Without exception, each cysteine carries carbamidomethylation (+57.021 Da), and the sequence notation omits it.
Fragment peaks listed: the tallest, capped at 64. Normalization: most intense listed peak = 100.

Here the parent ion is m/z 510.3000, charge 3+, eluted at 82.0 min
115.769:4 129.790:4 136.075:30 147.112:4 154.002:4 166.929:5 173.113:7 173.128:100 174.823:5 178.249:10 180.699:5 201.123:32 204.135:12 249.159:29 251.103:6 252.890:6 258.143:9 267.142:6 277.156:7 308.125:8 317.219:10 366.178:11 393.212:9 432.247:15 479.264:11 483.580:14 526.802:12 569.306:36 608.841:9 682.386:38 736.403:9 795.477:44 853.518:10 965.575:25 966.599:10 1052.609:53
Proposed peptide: SLLYSGIILHDIGK
Assignment confidence: strong, 90%
Formula: C71H117N17O20
Theoretical neutral mass: 1527.8661 Da
Intensity explained: 81%
Bonds covered: 10 of 13
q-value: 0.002
Observed mass: 1527.878 Da
Identified fragments:
ion	m/z
a2	173.128
y10	1052.609
y7	795.477
y6	682.386
y5	569.306
b2	201.123
Imm-Y	136.075
int LY-CO	249.159
y9	965.575
y4	432.247
y10++	526.802
y2	204.135
int LHD	366.178
int ILHD	479.264
y3	317.219
int SGI	258.143
int YSG	308.125
int LY	277.156
int YS	251.103
y1	147.112

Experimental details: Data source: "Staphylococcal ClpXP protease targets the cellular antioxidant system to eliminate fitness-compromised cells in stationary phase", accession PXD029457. Material from Staphylococcus aureus was analysed. The protease here was trypsin. Analysis was carried out on Orbitrap Fusion Lumos.